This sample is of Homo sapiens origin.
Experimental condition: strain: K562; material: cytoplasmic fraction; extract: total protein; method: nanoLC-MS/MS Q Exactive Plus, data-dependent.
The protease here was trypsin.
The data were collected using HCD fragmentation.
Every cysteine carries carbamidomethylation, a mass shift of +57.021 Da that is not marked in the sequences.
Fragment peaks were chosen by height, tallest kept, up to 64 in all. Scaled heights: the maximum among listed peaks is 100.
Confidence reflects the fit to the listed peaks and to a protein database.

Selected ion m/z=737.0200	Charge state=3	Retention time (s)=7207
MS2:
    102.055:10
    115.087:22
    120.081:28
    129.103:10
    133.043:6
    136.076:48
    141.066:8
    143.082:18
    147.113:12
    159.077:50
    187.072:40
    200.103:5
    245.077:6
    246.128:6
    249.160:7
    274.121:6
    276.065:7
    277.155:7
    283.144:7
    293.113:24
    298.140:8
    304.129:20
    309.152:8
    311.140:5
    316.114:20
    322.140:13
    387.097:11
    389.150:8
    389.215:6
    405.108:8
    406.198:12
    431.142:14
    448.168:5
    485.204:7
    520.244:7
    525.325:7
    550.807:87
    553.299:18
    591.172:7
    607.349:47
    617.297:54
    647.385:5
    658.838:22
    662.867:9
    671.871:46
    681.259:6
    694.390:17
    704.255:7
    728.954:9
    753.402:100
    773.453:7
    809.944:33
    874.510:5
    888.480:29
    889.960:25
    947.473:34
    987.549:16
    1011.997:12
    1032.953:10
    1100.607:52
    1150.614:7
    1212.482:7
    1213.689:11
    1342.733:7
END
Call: N[Deamidated]AEDCLYELPENIRVSSAK
Posterior probability: 0.99
Competing matches: none in contention
Formula: C93H149N25O35S
Monoisotopic mass: 2208.0369 Da
Precursor error: +0.6 ppm
Intensity explained: 68%
Bonds covered: 11 of 18
Taxon: Homo sapiens
Residues whose order the peaks leave open: N1-A2, P10-E11, N12-I13, R14-A18
Assigned peaks:
immonium E: 102.055
y(1)-18: 129.103
immonium C(cam): 133.043
immonium Y: 136.076
y(1): 147.113
a(2): 159.077
b(2): 187.072
int. ED: 245.077
int. CL-28: 246.128
int. LY-28: 249.160
int. CL: 274.121
int. DC: 276.065
int. LY: 277.155
int. YE: 293.113
b(3): 316.114
int. EDC-18: 387.097
int. DCL: 389.150
int. EDC: 405.108
int. LYE: 406.198
b(4): 431.142
y(10)(2+): 550.807
b(5): 591.172
y(11)(2+): 607.349
y(6): 647.385
y(12)-18(2+): 662.867
y(12)(2+): 671.871
b(6): 704.255
y(13)(2+): 753.402
y(14)(2+): 809.944
y(8): 874.510
y(15)(2+): 889.960
y(16)(2+): 947.473
y(17)(2+): 1011.997
y(10): 1100.607
y(11): 1213.689
y(12): 1342.733